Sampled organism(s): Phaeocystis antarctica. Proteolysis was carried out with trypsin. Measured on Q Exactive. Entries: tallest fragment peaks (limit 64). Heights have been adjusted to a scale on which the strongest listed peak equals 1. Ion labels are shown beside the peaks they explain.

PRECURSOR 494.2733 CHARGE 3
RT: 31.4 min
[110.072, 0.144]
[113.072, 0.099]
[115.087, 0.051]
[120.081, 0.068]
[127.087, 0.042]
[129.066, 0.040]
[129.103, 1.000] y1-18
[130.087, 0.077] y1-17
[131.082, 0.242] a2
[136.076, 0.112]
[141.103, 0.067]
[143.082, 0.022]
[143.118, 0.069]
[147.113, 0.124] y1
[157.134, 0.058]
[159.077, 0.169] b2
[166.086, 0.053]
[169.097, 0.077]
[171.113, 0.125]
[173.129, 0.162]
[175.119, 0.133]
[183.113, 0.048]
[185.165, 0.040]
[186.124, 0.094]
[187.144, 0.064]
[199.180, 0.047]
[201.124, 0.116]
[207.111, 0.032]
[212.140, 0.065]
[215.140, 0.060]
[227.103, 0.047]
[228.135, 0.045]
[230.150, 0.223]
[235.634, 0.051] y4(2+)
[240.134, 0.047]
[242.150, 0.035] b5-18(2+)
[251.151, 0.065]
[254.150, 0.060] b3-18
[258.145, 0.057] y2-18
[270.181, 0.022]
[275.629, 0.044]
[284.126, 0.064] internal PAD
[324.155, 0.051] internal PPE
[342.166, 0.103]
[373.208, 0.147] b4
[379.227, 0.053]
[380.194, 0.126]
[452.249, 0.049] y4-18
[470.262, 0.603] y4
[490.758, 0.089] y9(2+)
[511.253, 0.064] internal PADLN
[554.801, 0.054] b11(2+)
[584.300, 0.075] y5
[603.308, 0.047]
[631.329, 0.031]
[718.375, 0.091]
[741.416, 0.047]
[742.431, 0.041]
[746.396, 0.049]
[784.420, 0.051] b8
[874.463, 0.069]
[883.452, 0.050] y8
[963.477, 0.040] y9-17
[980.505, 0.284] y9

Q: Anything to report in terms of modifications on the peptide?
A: None.

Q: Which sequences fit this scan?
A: ASLTKPADLNPPEK
ID confidence: 99%
Alternatives: none

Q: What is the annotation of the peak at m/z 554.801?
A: The m/z 554.801 peak is b11(2+), meaning the first 11 residues (ASLTKPADLNP), charge 2+.